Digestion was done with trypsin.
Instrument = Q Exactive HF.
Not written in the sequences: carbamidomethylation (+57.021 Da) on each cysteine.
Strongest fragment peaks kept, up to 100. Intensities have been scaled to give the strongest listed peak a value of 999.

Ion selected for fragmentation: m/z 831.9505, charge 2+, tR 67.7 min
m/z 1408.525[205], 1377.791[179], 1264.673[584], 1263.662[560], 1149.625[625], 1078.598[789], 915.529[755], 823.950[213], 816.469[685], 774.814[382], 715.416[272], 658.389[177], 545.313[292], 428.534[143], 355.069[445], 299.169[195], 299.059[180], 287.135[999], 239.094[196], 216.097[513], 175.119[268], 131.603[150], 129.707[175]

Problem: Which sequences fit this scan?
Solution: TNALNAYVTGIGANKR
Reliability: secure

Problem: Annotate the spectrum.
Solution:
175.119,y1
216.097,b2
287.135,b3
299.169,internal NAL
545.313,y5
658.389,y6
715.416,y7
816.469,y8
915.529,y9
1078.598,y10
1149.625,y11
1263.662,y12
1264.673,y12 isotope